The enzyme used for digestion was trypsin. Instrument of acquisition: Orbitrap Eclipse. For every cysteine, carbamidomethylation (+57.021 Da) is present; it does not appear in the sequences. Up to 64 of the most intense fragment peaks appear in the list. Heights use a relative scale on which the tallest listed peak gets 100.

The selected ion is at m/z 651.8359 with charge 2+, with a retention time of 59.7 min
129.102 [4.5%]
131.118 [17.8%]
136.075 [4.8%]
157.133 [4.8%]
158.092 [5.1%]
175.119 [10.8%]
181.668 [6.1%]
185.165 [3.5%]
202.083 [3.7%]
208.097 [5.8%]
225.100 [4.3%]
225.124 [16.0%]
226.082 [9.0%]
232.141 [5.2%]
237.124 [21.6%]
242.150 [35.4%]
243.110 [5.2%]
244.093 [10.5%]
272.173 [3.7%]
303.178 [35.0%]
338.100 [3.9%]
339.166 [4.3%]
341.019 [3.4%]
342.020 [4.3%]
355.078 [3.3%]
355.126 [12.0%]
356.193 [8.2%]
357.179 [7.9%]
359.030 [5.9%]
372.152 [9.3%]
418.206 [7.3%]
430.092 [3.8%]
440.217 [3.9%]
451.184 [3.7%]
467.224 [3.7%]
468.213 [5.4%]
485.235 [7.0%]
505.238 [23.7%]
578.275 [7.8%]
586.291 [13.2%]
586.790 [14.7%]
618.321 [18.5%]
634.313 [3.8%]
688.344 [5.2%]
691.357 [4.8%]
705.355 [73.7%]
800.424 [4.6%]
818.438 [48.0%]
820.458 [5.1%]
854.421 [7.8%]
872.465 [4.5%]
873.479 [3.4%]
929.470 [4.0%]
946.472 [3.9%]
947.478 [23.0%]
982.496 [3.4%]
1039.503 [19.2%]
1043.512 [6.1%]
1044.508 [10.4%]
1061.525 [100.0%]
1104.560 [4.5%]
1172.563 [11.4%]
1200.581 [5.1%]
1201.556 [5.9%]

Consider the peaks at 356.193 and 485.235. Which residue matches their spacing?
Subtraction gives 129.042, which matches the residue mass of glutamate (E) (129.043).

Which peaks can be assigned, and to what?
175.12 is y1, 232.14 is y2, 303.18 is y3, 418.21 is y4, 505.24 is y5, 618.32 is y6, 705.36 is y7, 818.44 is y8, 947.48 is y9, 1061.53 is y10, 242.15 is b2, 356.19 is b3, 485.24 is b4, 158.09 is y1-NH3, 800.42 is y8-H2O, 929.47 is y9-H2O, 1043.51 is y10-H2O, 1172.56 is y11-NH3, 586.29 is y11-H2O^2, 225.12 is b2-NH3, 339.17 is b3-NH3, 467.22 is b4-H2O, 468.21 is b4-NH3, 226.08 is internal-NE-H2O, 243.11 is internal-QN, 244.09 is internal-NE, 357.18 is internal-NEL, 372.15 is internal-QNE, 586.79 is y11-H2O^2 M+1

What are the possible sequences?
{"IQNELSLSDAGR": 0.99}
Another precursor seems to contribute: TYGGAYIAMNSR, charge 2, m/z 652.31; its peaks: 578.28 is y5, 691.36 is y6, 854.42 is y7, 1039.50 is y10